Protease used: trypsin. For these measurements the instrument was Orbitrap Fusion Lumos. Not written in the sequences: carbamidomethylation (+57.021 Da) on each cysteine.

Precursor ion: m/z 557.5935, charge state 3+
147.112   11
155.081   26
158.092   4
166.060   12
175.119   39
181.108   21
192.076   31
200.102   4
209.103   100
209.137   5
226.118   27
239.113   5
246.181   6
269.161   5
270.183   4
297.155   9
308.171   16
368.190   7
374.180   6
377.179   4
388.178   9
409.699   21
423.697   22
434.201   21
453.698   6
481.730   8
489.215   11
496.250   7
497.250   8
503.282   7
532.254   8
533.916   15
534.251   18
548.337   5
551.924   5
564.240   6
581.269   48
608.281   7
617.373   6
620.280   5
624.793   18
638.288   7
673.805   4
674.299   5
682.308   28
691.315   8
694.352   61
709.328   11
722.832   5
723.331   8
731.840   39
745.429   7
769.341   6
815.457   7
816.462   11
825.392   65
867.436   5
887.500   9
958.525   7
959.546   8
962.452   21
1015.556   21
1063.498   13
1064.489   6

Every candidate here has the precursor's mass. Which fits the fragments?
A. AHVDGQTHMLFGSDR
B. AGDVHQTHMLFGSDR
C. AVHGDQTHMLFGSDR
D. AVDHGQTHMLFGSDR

Option A: AHVDGQTHMLFGSDR. The b and y ions that match come to 20 for A, 15 for B, 17 for C and 16 for D.

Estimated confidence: 0.99
Peak assignments: 158.092 -> y1-NH3; 175.119 -> y1; 181.108 -> a2; 209.103 -> b2; 239.113 -> int. TH; 308.171 -> b3; 377.179 -> y3; 423.697 -> b8++; 434.201 -> y4; 481.730 -> y8++; 489.215 -> b9++; 532.254 -> y9++; 533.916 -> y14+++; 534.251 -> y14+++ M+1; 551.924 -> precursor-NH3+++; 564.240 -> y5-NH3; 581.269 -> y5; 608.281 -> b6; 624.793 -> y11++; 682.308 -> y12++; 691.315 -> b13++; 694.352 -> y6; 709.328 -> b7; 722.832 -> y13-H2O++; 723.331 -> y13-NH3++; 731.840 -> y13++; 825.392 -> y7; 962.452 -> y8; 1063.498 -> y9